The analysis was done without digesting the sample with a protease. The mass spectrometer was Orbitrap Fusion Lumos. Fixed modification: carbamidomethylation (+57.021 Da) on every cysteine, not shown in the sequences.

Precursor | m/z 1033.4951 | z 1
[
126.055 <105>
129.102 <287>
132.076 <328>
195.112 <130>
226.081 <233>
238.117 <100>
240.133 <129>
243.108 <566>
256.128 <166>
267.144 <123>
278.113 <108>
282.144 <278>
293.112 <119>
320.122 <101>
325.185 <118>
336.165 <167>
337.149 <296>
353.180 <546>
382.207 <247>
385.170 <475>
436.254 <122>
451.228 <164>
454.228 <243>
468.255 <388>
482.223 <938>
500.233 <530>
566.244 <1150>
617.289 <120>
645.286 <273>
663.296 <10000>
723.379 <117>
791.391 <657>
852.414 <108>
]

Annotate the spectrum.
- y(5), 566.244
- y(6) +P, 663.296
- y(7) +K, 791.391
- b(2) +NQ, 243.108
- b(4) +KP, 468.255
- b(7) +PSA, 723.379
- b(8) +E, 852.414
- y(2)-H2O, 293.112
- y(6)-H2O, 645.286
- b(4)-NH3, 451.228
- internal PP, 195.112
- internal PSA-H2O, 238.117
- internal PSA, 256.128
- internal PPS, 282.144
- internal PPSA, 353.180
- internal PSAE, 385.170
- internal PPSAE, 482.223

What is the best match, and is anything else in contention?
NQKPPSAEY - 0.99

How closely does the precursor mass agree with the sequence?
The deviation from the calculated m/z of 1033.4949 is +0.2 ppm.

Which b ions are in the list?
b2, b4, b7 and b8.

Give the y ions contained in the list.
y5, y6 and y7.

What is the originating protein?
Microtubule-actin cross-linking factor 1, isoforms 6/7 (MACF1, O94854, Homo sapiens), residues 1496 to 1504.